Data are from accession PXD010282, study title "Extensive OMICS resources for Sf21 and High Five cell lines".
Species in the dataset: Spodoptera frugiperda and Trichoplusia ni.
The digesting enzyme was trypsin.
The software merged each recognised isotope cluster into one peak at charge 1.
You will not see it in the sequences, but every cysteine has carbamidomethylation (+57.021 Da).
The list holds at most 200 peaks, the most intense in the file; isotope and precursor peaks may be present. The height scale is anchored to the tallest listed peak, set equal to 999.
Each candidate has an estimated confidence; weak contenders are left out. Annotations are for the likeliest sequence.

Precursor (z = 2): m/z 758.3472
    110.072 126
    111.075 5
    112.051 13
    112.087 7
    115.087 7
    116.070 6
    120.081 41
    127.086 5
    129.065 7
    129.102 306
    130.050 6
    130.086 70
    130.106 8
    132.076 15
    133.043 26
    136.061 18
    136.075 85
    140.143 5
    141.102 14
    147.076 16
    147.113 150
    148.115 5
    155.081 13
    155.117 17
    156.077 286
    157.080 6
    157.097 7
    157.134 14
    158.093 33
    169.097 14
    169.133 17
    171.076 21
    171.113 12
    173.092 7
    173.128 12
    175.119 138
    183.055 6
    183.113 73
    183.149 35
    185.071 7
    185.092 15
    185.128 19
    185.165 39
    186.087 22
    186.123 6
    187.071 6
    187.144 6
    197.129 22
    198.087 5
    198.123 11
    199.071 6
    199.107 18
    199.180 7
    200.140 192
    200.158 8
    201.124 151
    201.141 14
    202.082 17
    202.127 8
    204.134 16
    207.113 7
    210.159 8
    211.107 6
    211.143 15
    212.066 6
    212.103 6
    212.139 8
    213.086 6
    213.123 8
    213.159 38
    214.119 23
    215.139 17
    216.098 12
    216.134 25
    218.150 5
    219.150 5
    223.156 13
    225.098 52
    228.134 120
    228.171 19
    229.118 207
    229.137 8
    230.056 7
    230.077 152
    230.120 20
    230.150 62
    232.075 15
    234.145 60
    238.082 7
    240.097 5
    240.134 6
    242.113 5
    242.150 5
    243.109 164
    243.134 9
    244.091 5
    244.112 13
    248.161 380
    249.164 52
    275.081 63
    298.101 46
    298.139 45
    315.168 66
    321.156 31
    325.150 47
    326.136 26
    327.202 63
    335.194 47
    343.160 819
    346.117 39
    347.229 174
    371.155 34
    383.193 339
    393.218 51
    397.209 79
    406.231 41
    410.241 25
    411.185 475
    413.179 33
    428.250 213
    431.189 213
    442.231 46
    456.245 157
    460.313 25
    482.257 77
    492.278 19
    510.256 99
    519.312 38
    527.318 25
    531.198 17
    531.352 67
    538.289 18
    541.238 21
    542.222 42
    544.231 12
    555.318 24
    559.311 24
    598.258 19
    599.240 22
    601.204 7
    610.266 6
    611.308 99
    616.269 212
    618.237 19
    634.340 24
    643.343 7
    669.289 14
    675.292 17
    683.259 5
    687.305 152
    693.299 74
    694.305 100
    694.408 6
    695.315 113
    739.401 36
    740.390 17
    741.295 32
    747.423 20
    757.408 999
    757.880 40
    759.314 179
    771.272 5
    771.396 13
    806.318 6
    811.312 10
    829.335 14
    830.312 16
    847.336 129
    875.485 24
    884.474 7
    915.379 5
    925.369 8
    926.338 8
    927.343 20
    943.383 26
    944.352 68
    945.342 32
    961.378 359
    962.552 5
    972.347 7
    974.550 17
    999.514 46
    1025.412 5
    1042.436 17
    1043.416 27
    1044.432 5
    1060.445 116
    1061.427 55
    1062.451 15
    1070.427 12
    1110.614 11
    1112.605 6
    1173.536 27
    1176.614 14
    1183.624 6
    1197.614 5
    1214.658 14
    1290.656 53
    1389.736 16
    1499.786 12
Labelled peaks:
156.077 y1+ +H
243.109 y2+ +S
431.189 y4+ +ST
616.269 y6+ +GQ
687.305 y7+ +A
847.336 y8+ +C
961.378 y9+ +N
1060.445 y10+ +V
1173.536 y11+ +L
229.118 b2+ +LD
343.160 b3+ +N
456.245 b4+ +L
555.318 b5+ +V
225.098 y2-H2O+
413.179 y4-H2O+
541.238 y5-H2O+
542.222 y5-NH3+
598.258 y6-H2O+
599.240 y6-NH3+
669.289 y7-H2O+
830.312 y8-NH3+
944.352 y9-NH3+
1042.436 y10-H2O+
1043.416 y10-NH3+
211.107 b2-H2O+
325.150 b3-H2O+
326.136 b3-NH3+
538.289 b5-NH3+
201.124 a2+
315.168 a3+
428.250 a4+
527.318 a5+
129.065 int(AG)
158.093 int(GQ-CO)
185.165 int(LV-CO)
186.087 int(GQ)
186.123 int(VN-CO)
198.087 int(QS-H2O)
200.140 int(NL-CO)
202.082 int(DN-CO)
213.159 int(LV)
214.119 int(VN)
216.098 int(QS)
228.134 int(NL)
230.077 int(DN)
232.075 int(CA)
275.081 int(NC)
327.202 int(NLV)
346.117 int(NCA)
442.231 int(DNLV)
110.072 H immonium
133.043 C(cam) immonium
111.075 H immonium isotope
157.080 y1+ isotope
201.141 int(NL-CO) isotope
202.127 a2+ isotope
229.137 int(NL) isotope
244.112 y2+ isotope
Candidate peptides:
1) LDNLVNCAGQSTSH (prob. 99%)
Modifications: only the fixed ones | Molecular formula: C60H98N20O24S | Calculated monoisotopic mass: 1514.6784 Da | Precursor error: +1.0 ppm | Share of listed intensity explained: 44%